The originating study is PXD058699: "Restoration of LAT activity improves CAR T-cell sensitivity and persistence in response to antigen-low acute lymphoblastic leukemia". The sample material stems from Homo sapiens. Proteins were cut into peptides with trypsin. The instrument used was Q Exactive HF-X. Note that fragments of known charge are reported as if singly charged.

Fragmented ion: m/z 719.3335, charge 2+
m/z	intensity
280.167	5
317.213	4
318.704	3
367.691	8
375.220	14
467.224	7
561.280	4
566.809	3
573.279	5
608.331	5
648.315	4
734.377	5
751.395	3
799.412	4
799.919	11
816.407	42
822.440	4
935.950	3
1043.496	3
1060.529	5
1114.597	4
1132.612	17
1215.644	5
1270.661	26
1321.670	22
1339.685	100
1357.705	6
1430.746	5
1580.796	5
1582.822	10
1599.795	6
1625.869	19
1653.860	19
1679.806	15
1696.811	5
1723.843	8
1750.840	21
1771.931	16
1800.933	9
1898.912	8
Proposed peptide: S[Phospho]PLAQMEEER[Label:13C(6)]R[Label:13C(6)]
Match probability: 0.60
Observed mass: 1436.652 Da
Peaks accounted for: y(10) = 1270.661, b(3)-H3PO4 = 280.167, y(8) = 1060.529, y(8)-NH3 = 1043.496